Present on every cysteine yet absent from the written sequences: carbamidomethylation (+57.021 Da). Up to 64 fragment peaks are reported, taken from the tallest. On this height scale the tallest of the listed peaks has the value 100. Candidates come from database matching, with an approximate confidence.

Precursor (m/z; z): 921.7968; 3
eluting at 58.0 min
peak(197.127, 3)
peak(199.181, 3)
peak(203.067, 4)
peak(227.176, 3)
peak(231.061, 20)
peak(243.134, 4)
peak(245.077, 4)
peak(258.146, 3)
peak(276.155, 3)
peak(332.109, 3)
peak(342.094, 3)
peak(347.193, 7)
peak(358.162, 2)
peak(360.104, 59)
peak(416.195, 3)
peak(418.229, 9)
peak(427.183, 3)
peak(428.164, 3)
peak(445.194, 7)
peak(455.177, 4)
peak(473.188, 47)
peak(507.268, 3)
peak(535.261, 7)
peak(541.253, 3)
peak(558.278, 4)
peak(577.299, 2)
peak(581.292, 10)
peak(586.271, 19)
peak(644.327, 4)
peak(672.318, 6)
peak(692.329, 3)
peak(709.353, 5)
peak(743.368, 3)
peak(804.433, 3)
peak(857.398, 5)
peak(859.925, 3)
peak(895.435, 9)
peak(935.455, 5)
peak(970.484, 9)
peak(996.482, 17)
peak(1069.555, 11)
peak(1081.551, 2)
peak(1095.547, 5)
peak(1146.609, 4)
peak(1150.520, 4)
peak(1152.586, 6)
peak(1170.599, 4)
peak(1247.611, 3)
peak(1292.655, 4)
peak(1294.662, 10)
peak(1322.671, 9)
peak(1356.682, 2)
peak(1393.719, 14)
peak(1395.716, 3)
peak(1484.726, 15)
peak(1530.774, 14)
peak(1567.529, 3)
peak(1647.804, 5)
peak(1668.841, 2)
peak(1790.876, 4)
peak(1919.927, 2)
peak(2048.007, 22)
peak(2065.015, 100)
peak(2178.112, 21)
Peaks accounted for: 276.155 (y2) | 347.193 (y3) | 418.229 (y4) | 581.292 (y5) | 709.353 (y6) | 895.435 (y7) | 996.482 (y8) | 1095.547 (y9) | 1322.671 (y11) | 1393.719 (y12) | 1530.774 (y13) | 2065.015 (y18) | 2178.112 (y19) | 231.061 (b2) | 360.104 (b3) | 473.188 (b4) | 586.271 (b5) | 1668.841 (b15) | 258.146 (y2-H2O) | 692.329 (y6-NH3) | 2048.007 (y18-NH3) | 342.094 (b3-H2O) | 455.177 (b4-H2O) | 203.067 (a2) | 332.109 (a3) | 445.194 (a4) | 558.278 (a5) | 197.127 (internal PV) | 199.181 (internal IL-CO) | 227.176 (internal IL) | 243.134 (internal EI) | 245.077 (internal DE) | 358.162 (internal DEI) | 416.195 (internal TWQ) | 535.261 (internal PVSNH) | 672.318 (internal PVSNHH)
Putative peptide: DDEILIPVSNHHANLVTWQYAAEK
Estimated confidence: 99%
Calculated monoisotopic mass: 2762.3664 Da | Mass error: +0.8 ppm | Intensity explained: 78% | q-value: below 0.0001 | Neutral mass: 2762.369 Da

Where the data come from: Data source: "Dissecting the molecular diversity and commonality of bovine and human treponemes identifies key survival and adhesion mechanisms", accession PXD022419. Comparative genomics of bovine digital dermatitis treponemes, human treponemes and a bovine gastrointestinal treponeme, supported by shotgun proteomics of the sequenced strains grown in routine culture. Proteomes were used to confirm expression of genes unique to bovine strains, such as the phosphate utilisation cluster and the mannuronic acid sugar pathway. The sample: organism: Treponema phagedenis; material: cell pellet. The sample was digested using trypsin. Run on Q Exactive.